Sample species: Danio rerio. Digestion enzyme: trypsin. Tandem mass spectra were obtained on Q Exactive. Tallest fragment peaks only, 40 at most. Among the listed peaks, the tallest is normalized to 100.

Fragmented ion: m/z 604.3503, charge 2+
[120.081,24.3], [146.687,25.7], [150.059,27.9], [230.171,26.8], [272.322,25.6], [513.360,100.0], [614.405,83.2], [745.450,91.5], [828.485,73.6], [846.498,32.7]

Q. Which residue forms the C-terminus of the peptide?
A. Residue: methionine (M).

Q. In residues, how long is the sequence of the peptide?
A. 9 amino acid residues.

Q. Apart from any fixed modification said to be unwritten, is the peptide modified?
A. Yes, the peptide carries a TMT 6/10/11-plex tag on the N-terminus.

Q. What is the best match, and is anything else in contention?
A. (tmt)-LGITMTVLM (0.99)

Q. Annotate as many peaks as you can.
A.
| m/z | ion |
|---|---|
| 513.360 | b3+ |
| 745.450 | b5+ |
| 614.405 | b4+ |
| 828.485 | b6-H2O+ |
| 846.498 | b6+ |
| 150.059 | y1+ |
| 230.171 | cleaved tag |

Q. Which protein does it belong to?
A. Glycerol-3-phosphate dehydrogenase [NAD(+)] (gpd1b, Q7T1E0), residues 140 to 148.